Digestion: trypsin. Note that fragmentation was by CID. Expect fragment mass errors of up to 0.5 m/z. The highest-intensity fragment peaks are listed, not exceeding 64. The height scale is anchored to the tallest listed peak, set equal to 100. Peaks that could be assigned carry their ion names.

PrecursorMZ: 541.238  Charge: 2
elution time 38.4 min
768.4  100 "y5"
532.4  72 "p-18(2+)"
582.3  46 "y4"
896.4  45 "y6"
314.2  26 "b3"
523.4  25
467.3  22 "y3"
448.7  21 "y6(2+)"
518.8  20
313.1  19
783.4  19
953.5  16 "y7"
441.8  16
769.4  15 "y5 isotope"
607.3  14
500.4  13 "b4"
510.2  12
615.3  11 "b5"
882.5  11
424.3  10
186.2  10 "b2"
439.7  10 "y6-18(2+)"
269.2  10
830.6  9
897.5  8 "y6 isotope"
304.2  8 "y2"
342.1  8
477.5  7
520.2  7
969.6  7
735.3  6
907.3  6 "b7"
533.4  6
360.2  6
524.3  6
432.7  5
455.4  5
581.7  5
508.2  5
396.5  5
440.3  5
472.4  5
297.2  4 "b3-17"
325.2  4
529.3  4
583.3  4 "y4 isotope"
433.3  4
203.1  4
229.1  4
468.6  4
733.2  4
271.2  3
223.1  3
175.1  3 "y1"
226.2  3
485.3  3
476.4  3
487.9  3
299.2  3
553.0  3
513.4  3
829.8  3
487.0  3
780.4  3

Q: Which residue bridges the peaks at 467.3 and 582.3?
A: The two peaks differ by 115.0; this matches aspartate (D), residue mass 115.0.

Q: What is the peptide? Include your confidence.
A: [+57.0215]-AGQWDYER - 0.85

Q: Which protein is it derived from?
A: Uncharacterized protein YlbA (ylbA, O34743), residues 31 to 38.

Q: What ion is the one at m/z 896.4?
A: The identity of the m/z 896.4 peak is y6: the last 6 residues (QWDYER), charge 1+.